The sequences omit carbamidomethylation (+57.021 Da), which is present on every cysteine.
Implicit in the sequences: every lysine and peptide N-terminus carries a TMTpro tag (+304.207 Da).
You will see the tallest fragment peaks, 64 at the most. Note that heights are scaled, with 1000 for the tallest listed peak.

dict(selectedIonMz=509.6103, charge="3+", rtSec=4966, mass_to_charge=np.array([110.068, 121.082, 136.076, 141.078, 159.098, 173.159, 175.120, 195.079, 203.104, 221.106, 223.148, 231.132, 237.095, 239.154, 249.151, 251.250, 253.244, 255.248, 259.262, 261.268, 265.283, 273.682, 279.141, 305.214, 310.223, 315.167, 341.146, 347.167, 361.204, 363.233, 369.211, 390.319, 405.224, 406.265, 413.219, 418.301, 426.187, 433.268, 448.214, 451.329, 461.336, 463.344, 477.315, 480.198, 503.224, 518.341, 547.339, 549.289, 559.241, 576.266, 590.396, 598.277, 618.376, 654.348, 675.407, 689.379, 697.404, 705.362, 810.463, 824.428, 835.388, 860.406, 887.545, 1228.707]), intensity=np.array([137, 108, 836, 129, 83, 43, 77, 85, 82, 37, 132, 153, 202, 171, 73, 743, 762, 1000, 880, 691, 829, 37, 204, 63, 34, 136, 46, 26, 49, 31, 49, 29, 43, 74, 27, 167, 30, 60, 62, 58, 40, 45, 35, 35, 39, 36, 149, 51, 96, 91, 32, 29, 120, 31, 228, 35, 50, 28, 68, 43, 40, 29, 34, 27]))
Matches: {"IEAGYIQTGDR": 0.99}
Mods: only the fixed ones
Mass error: +1.9 ppm
Cleavages seen: 8 of 10
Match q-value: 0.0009
Interpreted peaks: 136.076 (immonium Y), 675.407 (b4), 418.301 (b1), 547.339 (b2), 618.376 (b3), 559.241 (y5-17), 576.266 (y5), 175.120 (y1), 305.214 (tag ion), 448.214 (y4), 835.388 (y7-17), 347.167 (y3)

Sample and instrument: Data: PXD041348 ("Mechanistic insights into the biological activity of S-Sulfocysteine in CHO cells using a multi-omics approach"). The sample derives from Cricetulus griseus. Sample conditions: run type: fraction series; strain: CHO-K1 GS; material: cells; extract: tryptic peptides, high pH reversed-phase fraction; fraction: fraction 2. Digestion was done with trypsin. These spectra were measured on timsTOF Pro.